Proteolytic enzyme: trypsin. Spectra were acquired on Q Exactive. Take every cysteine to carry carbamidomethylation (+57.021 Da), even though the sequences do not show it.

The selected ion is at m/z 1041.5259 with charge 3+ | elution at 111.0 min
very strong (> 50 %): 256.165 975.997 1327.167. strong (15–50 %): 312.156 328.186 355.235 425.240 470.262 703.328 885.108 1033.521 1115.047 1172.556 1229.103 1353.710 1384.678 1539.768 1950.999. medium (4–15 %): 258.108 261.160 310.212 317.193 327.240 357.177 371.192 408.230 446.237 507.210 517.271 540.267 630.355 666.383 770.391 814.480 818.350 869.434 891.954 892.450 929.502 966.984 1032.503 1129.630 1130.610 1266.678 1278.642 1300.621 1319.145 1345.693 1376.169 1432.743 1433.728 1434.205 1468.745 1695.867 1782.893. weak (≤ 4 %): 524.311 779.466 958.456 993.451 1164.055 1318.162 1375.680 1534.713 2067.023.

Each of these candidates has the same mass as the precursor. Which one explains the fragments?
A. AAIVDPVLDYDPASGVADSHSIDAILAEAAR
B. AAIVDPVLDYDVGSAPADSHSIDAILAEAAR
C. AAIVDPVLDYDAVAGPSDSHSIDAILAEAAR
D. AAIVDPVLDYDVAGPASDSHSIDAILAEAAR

Answer: A, AAIVDPVLDYDPASGVADSHSIDAILAEAAR.

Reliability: 99%
Peak labels: y(20)++ = 975.997, y(26)++ = 1327.167, b(3) = 256.165, y(23)++ = 1172.556, y(24)++ = 1229.103, y(22)++ = 1115.047, y(27)++ = 1384.678, y(21)++ = 1033.521, y(20) = 1950.999, internal PVLDYD = 703.328, internal IVDP = 425.240, internal IVD = 328.186, b(5) = 470.262, internal VDP = 312.156, y(15) = 1539.768, y(13) = 1353.710, b(4) = 355.235, y(8) = 814.480, y(11) = 1129.630, b(7) = 666.383, y(9) = 929.502, y(6) = 630.355, y(17) = 1695.867, y(27)-NH3++ = 1376.169, y(14) = 1468.745, y(5) = 517.271, y(25)++ = 1278.642, a(4) = 327.240, y(28)++ = 1434.205, internal PVL = 310.212, y(12) = 1266.678, y(18)++ isotope = 892.450, y(15)++ = 770.391, y(3) = 317.193, y(18) = 1782.893, internal LDYD = 507.210, y(18)++ = 891.954, y(20)-H2O++ = 966.984, y(4) = 446.237, y(26)-H2O++ = 1318.162, y(27)-H2O++ = 1375.680, b(8) = 779.466, y(23)-NH3++ = 1164.055